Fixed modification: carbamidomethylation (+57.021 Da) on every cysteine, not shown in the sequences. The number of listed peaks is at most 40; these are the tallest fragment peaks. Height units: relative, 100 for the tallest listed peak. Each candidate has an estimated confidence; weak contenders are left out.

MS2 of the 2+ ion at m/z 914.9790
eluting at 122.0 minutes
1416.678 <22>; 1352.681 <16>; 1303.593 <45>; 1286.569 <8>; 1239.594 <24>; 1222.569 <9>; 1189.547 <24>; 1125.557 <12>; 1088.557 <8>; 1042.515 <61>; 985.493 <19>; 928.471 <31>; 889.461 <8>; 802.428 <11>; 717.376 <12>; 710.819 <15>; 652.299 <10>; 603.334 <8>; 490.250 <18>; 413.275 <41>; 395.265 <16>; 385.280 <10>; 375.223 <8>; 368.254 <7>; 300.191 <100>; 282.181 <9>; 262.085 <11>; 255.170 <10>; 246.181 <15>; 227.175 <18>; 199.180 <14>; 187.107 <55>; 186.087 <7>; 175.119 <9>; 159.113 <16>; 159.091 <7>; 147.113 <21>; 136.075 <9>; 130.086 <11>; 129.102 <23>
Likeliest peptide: SVILLNM[+15.9949]GGPNNLDEVK
Estimated probability: 0.99
Also possible: none
Modified residues: oxidation on M7
Chemical formula: C78H133N21O27S
Intensity explained: 87%
Bond coverage: 14 of 16
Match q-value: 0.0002
Order taken from the database: S1-V2, P10-N11
Peaks accounted for: 147.113 y_1, 246.181 y_2, 375.223 y_3, 490.250 y_4, 603.334 y_5, 717.376 y_6, 928.471 y_8, 985.493 y_9, 1042.515 y_10, 1189.547 y_11, 1303.593 y_12, 652.299 y_12++, 1416.678 y_13, 187.107 b_2, 300.191 b_3, 413.275 b_4, 129.102 y_1-H2O, 130.086 y_1-NH3, 1125.557 y_11-CH4SO, 1239.594 y_12-CH4SO, 1286.569 y_12-NH3, 1352.681 y_13-CH4SO, 282.181 b_3-H2O, 395.265 b_4-H2O, 159.113 a_2, 385.280 a_4, 199.180 int. IL-CO, 227.175 int. IL, 262.085 int. NM[+15.9949]

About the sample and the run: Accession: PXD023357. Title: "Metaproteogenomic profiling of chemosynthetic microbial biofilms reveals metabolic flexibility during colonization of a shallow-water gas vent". Experimental condition: organism: microbial mat metagenome (Epsilon- and Gammaproteobacteria); material: filamentous microbial biofilm; setting: shallow-water marine gas vent, about 3 m depth; extract: total protein, Laemmli buffer and urea, in-gel trypsin digest; method: label-free nanoLC-MS/MS, C18, Q Exactive HF, data-dependent acquisition. Proteolysis: trypsin.